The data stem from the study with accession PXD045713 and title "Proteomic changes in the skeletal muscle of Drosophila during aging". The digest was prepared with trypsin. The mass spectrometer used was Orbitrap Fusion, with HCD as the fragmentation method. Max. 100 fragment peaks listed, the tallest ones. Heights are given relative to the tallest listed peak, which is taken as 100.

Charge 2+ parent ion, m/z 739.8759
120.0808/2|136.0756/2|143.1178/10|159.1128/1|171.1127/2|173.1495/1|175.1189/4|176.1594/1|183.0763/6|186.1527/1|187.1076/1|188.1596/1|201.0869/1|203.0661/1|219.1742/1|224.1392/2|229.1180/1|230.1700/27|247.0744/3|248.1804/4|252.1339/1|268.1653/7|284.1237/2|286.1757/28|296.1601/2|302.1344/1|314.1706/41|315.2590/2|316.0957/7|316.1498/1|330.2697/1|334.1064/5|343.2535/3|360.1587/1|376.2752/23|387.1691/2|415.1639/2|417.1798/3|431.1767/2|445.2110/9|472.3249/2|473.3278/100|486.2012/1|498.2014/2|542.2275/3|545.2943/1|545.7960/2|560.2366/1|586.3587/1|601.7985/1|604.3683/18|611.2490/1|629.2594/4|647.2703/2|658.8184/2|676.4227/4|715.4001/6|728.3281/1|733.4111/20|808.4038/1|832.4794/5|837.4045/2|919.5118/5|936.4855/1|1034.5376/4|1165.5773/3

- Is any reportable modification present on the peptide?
  Yes, the following: acetylation on the N-terminus and a TMT 6/10/11-plex tag on K11.

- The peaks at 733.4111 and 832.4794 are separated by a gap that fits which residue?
  The gap comes to 99.0683. The residue that fits is valine (V), residue mass 99.0684.

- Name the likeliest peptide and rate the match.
  (ac)-TGIMDSVEMPK(tmt), firm

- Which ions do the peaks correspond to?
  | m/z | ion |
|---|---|
| 143.12 | int(GI-CO) |
| 159.11 | int(SV-CO) |
| 171.11 | int(GI) |
| 183.08 | b2-H2O |
| 187.11 | int(SV) |
| 201.09 | b2 |
| 203.07 | int(DS) |
| 229.12 | int(VE) |
| 230.17 | tag ion |
| 247.07 | int(MD) |
| 284.12 | int(DSV-H2O) |
| 286.18 | a3 |
| 296.16 | b3-H2O |
| 302.13 | int(DSV) |
| 314.17 | b3 |
| 316.10 | int(MDS-H2O) |
| 316.15 | int(SVE) |
| 334.11 | int(MDS) |
| 360.16 | int(IMD) |
| 376.28 | y1 |
| 417.18 | int(GIMD) |
| 431.18 | int(DSVE) |
| 445.21 | b4 |
| 473.33 | y2 |
| 542.23 | b5-H2O |
| 560.24 | b5 |
| 586.36 | y3-H2O |
| 604.37 | y3 |
| 629.26 | b6-H2O |
| 647.27 | b6 |
| 715.40 | y4-H2O |
| 728.33 | b7-H2O |
| 733.41 | y4 |
| 832.48 | y5 |
| 919.51 | y6 |
| 1034.54 | y7 |
| 1165.58 | y8 |

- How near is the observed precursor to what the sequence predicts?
  The mass error is +0.9 ppm, as the calculated m/z is 739.8752.